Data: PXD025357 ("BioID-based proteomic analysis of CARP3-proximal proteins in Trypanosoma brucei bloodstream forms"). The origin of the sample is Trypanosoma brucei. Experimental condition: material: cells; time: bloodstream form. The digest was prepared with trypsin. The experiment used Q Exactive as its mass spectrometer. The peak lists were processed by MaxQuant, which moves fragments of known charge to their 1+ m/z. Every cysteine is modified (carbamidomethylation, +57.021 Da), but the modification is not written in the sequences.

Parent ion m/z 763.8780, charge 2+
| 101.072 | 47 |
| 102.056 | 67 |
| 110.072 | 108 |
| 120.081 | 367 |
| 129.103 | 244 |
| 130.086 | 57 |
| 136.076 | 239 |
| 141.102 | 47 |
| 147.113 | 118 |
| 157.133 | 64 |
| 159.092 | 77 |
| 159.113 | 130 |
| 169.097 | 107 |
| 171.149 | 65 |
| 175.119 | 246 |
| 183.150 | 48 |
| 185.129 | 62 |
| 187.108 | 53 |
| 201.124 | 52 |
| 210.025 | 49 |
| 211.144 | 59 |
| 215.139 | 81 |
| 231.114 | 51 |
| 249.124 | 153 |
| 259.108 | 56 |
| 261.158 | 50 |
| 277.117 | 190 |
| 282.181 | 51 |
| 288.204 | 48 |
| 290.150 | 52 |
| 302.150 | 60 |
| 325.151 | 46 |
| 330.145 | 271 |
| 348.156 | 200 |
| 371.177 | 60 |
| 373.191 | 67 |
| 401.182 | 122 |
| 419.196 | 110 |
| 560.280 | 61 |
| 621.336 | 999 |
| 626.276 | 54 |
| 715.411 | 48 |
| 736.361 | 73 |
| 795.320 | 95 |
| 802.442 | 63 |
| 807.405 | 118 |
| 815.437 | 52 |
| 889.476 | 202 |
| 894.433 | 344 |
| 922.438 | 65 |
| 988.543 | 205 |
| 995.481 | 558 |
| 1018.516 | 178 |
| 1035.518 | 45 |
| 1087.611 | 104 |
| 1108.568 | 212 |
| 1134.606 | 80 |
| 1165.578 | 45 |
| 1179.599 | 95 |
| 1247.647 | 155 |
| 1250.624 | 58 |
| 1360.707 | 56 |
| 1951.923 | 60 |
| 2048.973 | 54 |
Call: EFAALTSADPTTFR
Confidence in the match: near certain
Next best: -
Mods: none; Chemical formula: C68H103N17O23; Theoretical neutral mass: 1525.7413 Da; Intensity explained: 56%; Backbone bonds with an ion: 9 of 13; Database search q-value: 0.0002; From protein: Uncharacterized protein (Tb03.28C22.60, Q57WE0); Residues: 118-131; Precursor neutral mass: 1525.741 Da; Stretches of unproven order: E1-F2, P10-F13
Explained peaks: 102.056 [a1], 120.081 [imm F], 157.133 [int(AL-28)], 175.119 [y1], 185.129 [int(AL)], 215.139 [int(LT)], 249.124 [a2], 259.108 [b2-18], 277.117 [b2], 290.150 [int(FAA)], 330.145 [b3-18], 348.156 [b3], 401.182 [b4-18], 419.196 [b4], 621.336 [y5], 736.361 [y6], 807.405 [y7], 894.433 [y8], 995.481 [y9], 1108.568 [y10], 1179.599 [y11], 1250.624 [y12]